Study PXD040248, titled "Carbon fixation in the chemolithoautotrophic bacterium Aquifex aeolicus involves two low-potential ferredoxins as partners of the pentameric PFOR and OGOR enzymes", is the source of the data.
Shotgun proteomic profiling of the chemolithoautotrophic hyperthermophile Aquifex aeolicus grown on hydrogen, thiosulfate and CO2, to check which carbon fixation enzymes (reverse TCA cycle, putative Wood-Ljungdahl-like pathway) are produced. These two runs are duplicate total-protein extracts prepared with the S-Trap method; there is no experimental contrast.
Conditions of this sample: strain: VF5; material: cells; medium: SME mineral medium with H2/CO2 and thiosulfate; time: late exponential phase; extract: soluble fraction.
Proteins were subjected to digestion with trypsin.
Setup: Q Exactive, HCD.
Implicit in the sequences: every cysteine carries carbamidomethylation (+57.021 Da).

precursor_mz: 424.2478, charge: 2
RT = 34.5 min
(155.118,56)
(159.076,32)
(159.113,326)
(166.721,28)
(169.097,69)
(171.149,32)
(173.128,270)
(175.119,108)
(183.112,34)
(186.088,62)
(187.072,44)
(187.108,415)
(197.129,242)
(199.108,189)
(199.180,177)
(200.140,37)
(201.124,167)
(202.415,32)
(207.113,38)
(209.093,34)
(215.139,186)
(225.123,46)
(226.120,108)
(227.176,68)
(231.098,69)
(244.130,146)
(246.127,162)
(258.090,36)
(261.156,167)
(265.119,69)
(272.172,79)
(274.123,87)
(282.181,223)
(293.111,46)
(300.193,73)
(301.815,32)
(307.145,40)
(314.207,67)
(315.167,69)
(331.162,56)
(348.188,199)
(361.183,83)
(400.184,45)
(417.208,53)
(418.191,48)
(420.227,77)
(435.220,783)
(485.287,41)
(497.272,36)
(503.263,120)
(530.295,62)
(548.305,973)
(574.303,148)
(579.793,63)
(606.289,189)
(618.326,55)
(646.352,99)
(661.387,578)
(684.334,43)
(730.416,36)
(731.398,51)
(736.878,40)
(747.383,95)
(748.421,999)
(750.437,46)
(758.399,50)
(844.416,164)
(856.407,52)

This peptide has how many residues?
It has 8 residues.

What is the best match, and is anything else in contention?
1. VSILSSNK | 99%

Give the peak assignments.
748.421 y7
548.305 y5
435.220 y4
661.387 y6
187.108 b2
159.113 a2
173.128 int(SI-CO)
282.181 b3-H2O
348.188 y3
199.180 int(IL-CO)
201.124 int(SI)
261.156 y2
244.130 y2-NH3
300.193 b3
169.097 b2-H2O
227.176 int(IL)
314.207 int(SIL)
530.295 y5-H2O
331.162 y3-NH3
417.208 y4-H2O
731.398 y7-NH3
418.191 y4-NH3
730.416 y7-H2O
183.112 int(SI-H2O)

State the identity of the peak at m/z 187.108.
For m/z 187.108, the assignment is b2: the first 2 residues (VS), charge 1+.

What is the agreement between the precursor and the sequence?
That is an error of 0.0 ppm, since the calculated m/z is 424.2478.

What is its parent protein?
Peptide chain release factor 1 (prfA, O67032), residues 149 to 156.